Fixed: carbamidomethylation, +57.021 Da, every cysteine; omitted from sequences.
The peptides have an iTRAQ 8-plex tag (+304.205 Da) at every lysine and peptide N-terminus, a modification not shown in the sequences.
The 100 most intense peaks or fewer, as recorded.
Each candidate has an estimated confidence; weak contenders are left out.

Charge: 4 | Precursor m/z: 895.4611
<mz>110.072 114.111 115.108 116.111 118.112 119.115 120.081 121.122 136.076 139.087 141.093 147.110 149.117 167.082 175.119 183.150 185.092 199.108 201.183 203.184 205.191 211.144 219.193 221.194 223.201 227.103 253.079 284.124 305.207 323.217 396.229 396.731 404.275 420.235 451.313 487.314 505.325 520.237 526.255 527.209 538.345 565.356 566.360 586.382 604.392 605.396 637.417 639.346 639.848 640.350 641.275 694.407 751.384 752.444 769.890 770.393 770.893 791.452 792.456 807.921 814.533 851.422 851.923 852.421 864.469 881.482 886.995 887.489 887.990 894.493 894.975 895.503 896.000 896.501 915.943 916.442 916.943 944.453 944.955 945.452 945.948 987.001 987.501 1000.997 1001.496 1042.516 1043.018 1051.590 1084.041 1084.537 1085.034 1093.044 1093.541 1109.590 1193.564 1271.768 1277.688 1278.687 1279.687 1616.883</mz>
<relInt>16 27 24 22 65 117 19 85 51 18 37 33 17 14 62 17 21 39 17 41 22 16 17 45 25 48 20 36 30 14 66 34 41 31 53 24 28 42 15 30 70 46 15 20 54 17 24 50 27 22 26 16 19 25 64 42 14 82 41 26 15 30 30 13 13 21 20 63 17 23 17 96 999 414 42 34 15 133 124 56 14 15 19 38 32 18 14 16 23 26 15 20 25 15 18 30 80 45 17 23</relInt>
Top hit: DIAGPDHVGLGSDYEGITTVPEGLEDVSK
Match probability: 99%
PTMs: only the fixed ones
Elemental formula: C142[13C]14H248N38[15N]2O55
Intensity explained: 37%
Cleavages seen: 14 of 28
Source protein: Dipeptidase (C7M84_020850, A0A3R7P503)
Position in protein: 368-396
Organism: Penaeus vannamei
Measured neutral mass: 3577.815 Da
Residues whose order the peaks leave open: I2-V8, G9-D13, T18-V20, P21-E22, G23-L24
Assigned peaks: 110.072 imm(H), 114.111 reporter, 115.108 reporter, 116.111 reporter, 118.112 reporter, 119.115 reporter, 121.122 reporter, 136.076 imm(Y), 284.124 int PEG, 420.235 b1, 451.313 y1, 505.325 a2, 538.345 y2, 637.417 y3, 639.346 y9²⁺, 639.848 y9²⁺ iso1, 640.350 y9²⁺ iso2, 641.275 int PEGLED, 752.444 y4, 769.890 b13²⁺, 770.393 b13²⁺ iso1, 770.893 b13²⁺ iso2, 851.422 b14²⁺, 851.923 b14²⁺ iso1, 852.421 b14²⁺ iso2, 864.469 y5-NH3, 881.482 y5, 915.943 b15²⁺, 916.442 b15²⁺ iso1, 916.943 b15²⁺ iso2, 944.453 b16²⁺, 944.955 b16²⁺ iso1, 945.452 b16²⁺ iso2, 945.948 b16²⁺ iso3, 1000.997 b17²⁺, 1001.496 b17²⁺ iso1, 1042.516 b18-H2O²⁺, 1043.018 b18-H2O²⁺ iso1, 1051.590 y7, 1093.044 b19-H2O²⁺, 1093.541 b19-H2O²⁺ iso1, 1109.590 b8, 1277.688 y9, 1278.687 y9 iso1, 1279.687 y9 iso2

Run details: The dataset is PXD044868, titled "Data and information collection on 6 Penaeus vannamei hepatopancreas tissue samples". Origin (species): Penaeus vannamei. Sample conditions: material: hepatopancreas; treatment: white spot syndrome virus infection; time: 12 h post infection. Peptides were produced with trypsin as the protease. For these measurements the instrument was Q Exactive HF.